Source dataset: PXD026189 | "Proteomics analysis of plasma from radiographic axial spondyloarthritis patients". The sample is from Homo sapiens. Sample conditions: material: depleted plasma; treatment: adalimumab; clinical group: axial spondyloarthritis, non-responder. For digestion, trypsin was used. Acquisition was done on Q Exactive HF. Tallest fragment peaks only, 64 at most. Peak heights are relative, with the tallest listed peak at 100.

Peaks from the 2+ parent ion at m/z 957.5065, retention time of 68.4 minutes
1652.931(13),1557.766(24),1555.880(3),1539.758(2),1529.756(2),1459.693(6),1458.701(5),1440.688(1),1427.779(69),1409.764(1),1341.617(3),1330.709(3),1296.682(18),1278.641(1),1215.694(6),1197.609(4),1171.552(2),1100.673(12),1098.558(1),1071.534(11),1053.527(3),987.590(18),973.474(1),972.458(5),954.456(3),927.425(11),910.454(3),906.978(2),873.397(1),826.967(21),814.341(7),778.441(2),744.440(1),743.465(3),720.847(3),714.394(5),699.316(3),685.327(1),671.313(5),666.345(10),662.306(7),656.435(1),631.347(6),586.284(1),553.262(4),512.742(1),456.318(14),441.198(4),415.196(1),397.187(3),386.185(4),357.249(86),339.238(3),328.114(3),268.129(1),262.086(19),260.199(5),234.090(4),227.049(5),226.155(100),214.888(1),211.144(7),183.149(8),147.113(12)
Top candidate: TC(+57.02)PKPDDLPFSTVVPLK
Probability correct: 99%
Close rivals: none found
Molecular formula: C87H140N20O26S; Theoretical neutral mass: 1912.9968 Da; Explained intensity: 87%; Backbone bonds with an ion: 14 of 16; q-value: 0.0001; Source protein: Beta-2-glycoprotein 1 (APOH, P02749); Residues: 22-38; Taxon: Homo sapiens; Measured neutral mass: 1912.998 Da; Residues whose order the peaks leave open: P5-D6, T12-V13
Fragment matches:
147.113 → y1
260.199 → y2
357.249 → y3
456.318 → y4
656.435 → y6
743.465 → y7
987.590 → y9
1100.673 → y10
1215.694 → y11
1427.779 → y13
714.394 → y13 2+
1555.880 → y14
778.441 → y14 2+
1652.931 → y15
826.967 → y15 2+
906.978 → y16 2+
262.086 → b2
699.316 → b6
814.341 → b7
927.425 → b8
512.742 → b9 2+
1171.552 → b10
586.284 → b10 2+
1458.701 → b13
1557.766 → b14
339.238 → y3-H2O
1409.764 → y13-H2O
1341.617 → b12-H2O
671.313 → b12-H2O 2+
1440.688 → b13-H2O
720.847 → b13-H2O 2+
1539.758 → b14-H2O
234.090 → a2
183.149 → LP-CO internal
211.144 → LP internal
226.155 → PK internal
328.114 → PDD internal
386.185 → C(+57.02)PK internal
441.198 → PDDL internal
553.262 → PKPDD internal
631.347 → PFSTVV internal
666.345 → PKPDDL internal
1459.693 → b13 isotope